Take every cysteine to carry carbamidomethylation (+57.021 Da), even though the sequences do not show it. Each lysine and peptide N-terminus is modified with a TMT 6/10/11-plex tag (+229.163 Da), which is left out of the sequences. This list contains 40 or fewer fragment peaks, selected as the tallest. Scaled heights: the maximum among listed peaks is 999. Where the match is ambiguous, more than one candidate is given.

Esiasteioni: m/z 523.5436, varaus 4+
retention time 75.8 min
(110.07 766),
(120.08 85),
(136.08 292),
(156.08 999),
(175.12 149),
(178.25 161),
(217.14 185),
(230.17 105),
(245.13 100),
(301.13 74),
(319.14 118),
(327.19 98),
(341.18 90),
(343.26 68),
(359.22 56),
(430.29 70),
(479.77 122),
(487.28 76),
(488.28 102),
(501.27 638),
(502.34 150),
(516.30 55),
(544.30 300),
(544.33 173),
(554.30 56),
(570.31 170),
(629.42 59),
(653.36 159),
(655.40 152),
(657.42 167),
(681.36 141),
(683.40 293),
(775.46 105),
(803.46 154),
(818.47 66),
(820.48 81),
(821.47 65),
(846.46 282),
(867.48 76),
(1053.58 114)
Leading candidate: EAGGHPFLSVNNHTLLR (99%)
Molecular formula: C90[13C]4H148N27[15N]O26 | Share of listed intensity explained: 33% | Protein match: Putative aminopeptidase (Dhaf_2391, B8FTI6) | Taxon: Desulfitobacterium hafniense | Neutral mass: 2090.145 Da | Cleavage: one end was not made by the enzyme | Stretches of unproven order: A2-G3, P6-L8, S9-V10, N11-H13, T14-L16
Peak labels: [(110.07, "Imm-H"), (120.08, "Imm-F"), (175.12, "y1"), (230.17, "whole tag"), (341.18, "b5++"), (359.22, "b1"), (487.28, "b3"), (502.34, "y4"), (516.30, "a4"), (544.30, "b4"), (554.30, "b9-H2O++"), (653.36, "a5"), (681.36, "b5"), (867.48, "y7"), (1053.58, "y9")]

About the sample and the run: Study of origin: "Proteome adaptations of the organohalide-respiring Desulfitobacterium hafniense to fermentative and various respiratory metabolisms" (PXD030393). Sample origin: Desulfitobacterium hafniense DCB-2. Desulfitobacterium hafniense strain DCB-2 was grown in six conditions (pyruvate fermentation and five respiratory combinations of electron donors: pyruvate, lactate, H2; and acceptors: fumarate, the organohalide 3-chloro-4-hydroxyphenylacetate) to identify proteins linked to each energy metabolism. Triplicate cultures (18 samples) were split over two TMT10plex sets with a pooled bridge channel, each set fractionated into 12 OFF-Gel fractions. Conditions of this sample: strain: DCB-2; material: cells; extract: OFF-Gel peptide fraction; fraction: 10. Peptides were produced with trypsin as the protease. MS instrument: Orbitrap Fusion Lumos | fragmentation: HCD.